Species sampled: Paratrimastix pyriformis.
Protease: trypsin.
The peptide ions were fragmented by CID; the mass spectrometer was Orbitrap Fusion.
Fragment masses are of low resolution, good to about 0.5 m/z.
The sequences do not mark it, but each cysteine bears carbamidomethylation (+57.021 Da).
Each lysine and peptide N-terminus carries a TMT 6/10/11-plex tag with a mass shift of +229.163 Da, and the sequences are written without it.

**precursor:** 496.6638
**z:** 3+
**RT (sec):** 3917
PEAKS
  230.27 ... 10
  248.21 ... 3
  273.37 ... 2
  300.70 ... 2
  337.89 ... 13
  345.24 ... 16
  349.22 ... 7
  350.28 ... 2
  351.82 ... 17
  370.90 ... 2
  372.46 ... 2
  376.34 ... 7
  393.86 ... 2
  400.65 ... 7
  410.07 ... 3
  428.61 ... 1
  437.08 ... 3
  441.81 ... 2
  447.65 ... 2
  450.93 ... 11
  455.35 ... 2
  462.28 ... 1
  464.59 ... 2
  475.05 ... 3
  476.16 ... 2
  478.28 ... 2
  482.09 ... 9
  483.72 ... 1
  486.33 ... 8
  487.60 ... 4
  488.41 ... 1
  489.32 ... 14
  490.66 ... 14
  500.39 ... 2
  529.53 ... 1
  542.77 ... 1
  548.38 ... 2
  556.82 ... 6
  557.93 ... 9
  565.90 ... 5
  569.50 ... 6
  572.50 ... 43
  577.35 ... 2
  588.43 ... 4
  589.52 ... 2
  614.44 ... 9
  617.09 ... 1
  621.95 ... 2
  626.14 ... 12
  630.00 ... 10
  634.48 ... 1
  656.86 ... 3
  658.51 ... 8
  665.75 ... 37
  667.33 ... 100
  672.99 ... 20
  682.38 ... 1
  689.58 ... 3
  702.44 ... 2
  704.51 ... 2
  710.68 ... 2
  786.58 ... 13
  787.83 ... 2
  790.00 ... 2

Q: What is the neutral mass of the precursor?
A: By the relation M = (m/z − 1.00728) × 3, M is 1486.970 Da.

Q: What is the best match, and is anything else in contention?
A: DKPTVIK (confidence 99%)

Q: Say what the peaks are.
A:
ion	m/z
b_1 or y_4²⁺	345.24
b_2²⁺	351.82
y_1	376.34
y_5²⁺	393.86
b_4²⁺	450.93
y_2	489.32
precursor-H2O³⁺	490.66
b_5²⁺	500.39
b_6²⁺	556.82
y_6²⁺	572.50
y_3	588.43
y_3 13C	589.52
y_4	689.58
b_2	702.44
y_5	786.58

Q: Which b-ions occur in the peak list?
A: b2, b4, b5 and b6.

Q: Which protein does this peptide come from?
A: 60S ribosomal protein L3 (PAPYR_9099, A0ABQ8UBZ4), residues 345 to 351.

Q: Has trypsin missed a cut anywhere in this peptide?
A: There are none.